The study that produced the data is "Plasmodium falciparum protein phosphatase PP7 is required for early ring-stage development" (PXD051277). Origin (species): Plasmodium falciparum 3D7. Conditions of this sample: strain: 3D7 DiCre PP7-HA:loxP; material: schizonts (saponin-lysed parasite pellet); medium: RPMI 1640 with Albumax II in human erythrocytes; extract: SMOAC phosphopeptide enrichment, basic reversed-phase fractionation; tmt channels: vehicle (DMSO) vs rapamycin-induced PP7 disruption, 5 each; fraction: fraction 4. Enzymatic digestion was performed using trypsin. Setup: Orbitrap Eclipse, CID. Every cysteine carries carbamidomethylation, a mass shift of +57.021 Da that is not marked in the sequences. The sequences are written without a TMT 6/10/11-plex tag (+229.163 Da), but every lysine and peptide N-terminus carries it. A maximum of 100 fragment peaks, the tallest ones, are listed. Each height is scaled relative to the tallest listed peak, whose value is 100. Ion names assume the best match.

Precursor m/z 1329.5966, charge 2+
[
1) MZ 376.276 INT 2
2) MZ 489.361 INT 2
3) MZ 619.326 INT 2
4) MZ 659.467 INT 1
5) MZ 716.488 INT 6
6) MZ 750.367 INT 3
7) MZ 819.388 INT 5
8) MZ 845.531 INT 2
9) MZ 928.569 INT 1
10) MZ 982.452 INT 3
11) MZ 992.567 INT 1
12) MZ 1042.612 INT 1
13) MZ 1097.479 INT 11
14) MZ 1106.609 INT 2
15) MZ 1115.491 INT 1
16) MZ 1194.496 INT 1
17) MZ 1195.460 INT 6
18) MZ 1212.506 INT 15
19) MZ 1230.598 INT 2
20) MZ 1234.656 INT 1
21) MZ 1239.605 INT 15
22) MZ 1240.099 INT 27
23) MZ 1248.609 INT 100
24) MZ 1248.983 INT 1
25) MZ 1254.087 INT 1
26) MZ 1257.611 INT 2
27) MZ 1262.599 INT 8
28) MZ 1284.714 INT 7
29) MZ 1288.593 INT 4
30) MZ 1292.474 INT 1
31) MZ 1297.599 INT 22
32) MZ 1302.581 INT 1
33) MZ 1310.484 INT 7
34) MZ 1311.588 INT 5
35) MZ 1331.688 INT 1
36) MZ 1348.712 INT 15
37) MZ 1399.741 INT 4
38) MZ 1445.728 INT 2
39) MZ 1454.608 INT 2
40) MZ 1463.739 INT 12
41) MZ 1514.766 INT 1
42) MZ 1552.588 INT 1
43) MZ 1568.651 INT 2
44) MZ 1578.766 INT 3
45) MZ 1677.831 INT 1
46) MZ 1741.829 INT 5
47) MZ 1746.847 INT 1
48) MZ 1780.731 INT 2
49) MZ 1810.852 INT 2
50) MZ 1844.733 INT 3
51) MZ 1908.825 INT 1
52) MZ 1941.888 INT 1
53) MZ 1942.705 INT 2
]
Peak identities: 376.276 is y1, 489.361 is y2, 619.326 is b4, 659.467 is y4, 716.488 is y5, 750.367 is b5, 819.388 is b6-H3PO4, 845.531 is y6, 928.569 is y7-CH4SO, 982.452 is b7-H3PO4, 992.567 is y7, 1042.612 is y8-CH4SO, 1097.479 is b8-H3PO4, 1106.609 is y8, 1195.460 is b8, 1212.506 is b9-H3PO4, 1284.714 is y10-CH4SO, 1292.474 is b9-H2O, 1297.599 is precursor-CH4SO++, 1310.484 is b9, 1331.688 is y10-NH3, 1348.712 is y10, 1399.741 is y11-CH4SO, 1445.728 is y11-H2O, 1454.608 is b11-H3PO4, 1463.739 is y11, 1514.766 is y12-CH4SO, 1552.588 is b11, 1568.651 is b12-H3PO4, 1578.766 is y12, 1677.831 is y13-CH4SO, 1741.829 is y13, 1810.852 is y14-H3PO4, 1844.733 is b14-H3PO4, 1908.825 is y14, 1941.888 is y15-H3PO4, 1942.705 is b14
Peptide: SSTNMS[Phospho]YDDNQNM[Oxidation]EGGLLK
P(correct): 0.99
Modified residues: phosphorylation on S6 and oxidation on M13
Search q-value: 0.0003
Source protein: Myosin E, putative (PF3D7_0613900, C6KSY1)
Organism: Plasmodium falciparum
Neutral mass: 2657.179 Da
Residues whose order the peaks leave open: S1-N4, N10-Q11, G16-L17